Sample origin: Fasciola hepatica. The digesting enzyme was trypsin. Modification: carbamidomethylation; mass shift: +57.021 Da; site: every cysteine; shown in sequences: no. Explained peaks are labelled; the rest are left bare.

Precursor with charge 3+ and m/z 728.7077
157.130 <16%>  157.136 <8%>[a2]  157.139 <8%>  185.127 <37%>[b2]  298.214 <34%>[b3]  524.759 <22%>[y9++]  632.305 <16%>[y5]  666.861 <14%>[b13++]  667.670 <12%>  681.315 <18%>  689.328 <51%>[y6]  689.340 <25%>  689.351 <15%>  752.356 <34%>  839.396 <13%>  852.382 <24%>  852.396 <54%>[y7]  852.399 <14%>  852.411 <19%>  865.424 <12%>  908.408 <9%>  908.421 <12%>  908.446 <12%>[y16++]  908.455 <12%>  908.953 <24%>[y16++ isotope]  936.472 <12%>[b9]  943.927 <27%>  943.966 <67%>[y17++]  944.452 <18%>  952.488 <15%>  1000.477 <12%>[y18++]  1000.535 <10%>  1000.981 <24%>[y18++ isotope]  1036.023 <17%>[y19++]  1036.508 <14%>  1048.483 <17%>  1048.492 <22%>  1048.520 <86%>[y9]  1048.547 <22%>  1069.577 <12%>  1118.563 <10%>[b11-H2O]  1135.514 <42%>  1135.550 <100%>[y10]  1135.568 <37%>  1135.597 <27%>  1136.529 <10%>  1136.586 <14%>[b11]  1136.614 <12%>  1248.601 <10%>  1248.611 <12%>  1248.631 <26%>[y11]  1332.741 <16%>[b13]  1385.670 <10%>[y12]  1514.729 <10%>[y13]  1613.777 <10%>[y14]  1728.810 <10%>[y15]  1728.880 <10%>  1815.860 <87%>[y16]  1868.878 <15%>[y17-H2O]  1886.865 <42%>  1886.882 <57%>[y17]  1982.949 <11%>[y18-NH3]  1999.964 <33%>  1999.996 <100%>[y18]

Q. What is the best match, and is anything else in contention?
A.
1) LAIASDVEHISPVYGNQQSR (0.99)